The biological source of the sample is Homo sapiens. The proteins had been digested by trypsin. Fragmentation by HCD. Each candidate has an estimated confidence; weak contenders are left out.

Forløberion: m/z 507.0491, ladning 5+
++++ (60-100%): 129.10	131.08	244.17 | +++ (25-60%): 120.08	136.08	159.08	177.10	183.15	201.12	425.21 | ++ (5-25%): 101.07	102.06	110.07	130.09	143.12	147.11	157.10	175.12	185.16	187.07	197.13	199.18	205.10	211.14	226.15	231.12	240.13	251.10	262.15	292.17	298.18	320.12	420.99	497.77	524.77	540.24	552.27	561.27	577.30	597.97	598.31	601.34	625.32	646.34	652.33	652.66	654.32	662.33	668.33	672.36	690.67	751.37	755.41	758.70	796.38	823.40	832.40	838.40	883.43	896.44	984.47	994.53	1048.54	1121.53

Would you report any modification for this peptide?
None to report.

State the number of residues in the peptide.
It has 22 residues.

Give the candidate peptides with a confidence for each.
* SAVGFDYKGEVEKHTSQKDYSR [99%]

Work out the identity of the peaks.
175.12 -> y(1)+, 262.15 -> y(2)+, 425.21 -> y(3)+, 540.24 -> y(4)+, 668.33 -> y(5)+, 883.43 -> y(7)+, 984.47 -> y(8)+, 1121.53 -> y(9)+, 561.27 -> y(9)++, 625.32 -> y(10)++, 832.40 -> y(14)++, 896.44 -> y(15)++, 597.97 -> y(15)+++, 652.33 -> y(16)+++, 690.67 -> y(17)+++, 758.70 -> y(19)+++, 159.08 -> b(2)+, 552.27 -> y(9)-H2O++, 823.40 -> y(14)-H2O++, 240.13 -> b(3)-H2O+, 131.08 -> a(2)+, 129.10 -> internal VG-CO, 157.10 -> internal VG, 177.10 -> internal GF-CO, 187.07 -> internal GE, 205.10 -> internal GF, 251.10 -> internal YS, 292.17 -> internal YK, 320.12 -> internal GFD, 101.07 -> Imm-Q, 102.06 -> Imm-E, 110.07 -> Imm-H, 120.08 -> Imm-F, 136.08 -> Imm-Y, 598.31 -> y(15)+++ isotope, 652.66 -> y(16)+++ isotope

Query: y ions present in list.
y1, y2, y3, y4, y5, y7, y8, y9, y10, y14, y15, y16, y17 and y19.

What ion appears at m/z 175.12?
What appears at m/z 175.12 is y(1)+, namely the last residue (R), charge 1+.